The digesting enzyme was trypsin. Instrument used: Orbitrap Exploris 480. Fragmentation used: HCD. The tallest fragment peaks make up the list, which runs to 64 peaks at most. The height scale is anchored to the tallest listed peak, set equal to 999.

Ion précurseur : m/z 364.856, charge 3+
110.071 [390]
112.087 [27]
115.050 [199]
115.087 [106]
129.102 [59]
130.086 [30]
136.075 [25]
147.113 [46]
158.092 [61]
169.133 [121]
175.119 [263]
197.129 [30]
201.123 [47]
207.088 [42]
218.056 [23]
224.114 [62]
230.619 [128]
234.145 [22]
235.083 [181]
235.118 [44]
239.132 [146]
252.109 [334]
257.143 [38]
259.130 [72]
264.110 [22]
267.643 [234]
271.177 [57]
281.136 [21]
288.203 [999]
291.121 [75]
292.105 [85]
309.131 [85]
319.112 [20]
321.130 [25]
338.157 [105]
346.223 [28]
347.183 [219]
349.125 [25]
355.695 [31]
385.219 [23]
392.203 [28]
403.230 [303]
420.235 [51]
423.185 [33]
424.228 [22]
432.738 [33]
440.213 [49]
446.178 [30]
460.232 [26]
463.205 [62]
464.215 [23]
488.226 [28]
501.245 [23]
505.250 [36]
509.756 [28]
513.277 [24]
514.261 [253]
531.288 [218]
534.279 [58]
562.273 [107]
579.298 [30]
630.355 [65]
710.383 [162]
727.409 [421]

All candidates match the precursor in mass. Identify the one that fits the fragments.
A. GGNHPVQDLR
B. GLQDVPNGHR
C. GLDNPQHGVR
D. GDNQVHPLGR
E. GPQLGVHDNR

A = GGNHPVQDLR. b and y ions that find a matching peak: 10 for A, 1 for B, 1 for C, 1 for D and 1 for E.

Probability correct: 0.99
Peaks accounted for:
mz,ion
288.203,y2
727.409,y6
110.071,H immonium
252.109,internal-NH
403.230,y3
175.119,y1
514.261,y4-NH3
531.288,y4
115.050,b2
710.383,y6-NH3
169.133,internal-PV-CO
562.273,b6
309.131,internal-GNH
630.355,y5
224.114,internal-NH-CO
463.205,b5
158.092,y1-NH3
534.279,a6
271.177,y2-NH3
440.213,internal-PVQD
235.118,internal-HP
257.143,y4-H2O++
432.738,y7++
355.695,y6-NH3++
197.129,internal-PV
446.178,b5-NH3
509.756,y9-NH3++
112.087,R-NH3 immonium
349.125,b4-NH3
513.277,y4-H2O
385.219,y3-H2O
424.228,y7-NH3++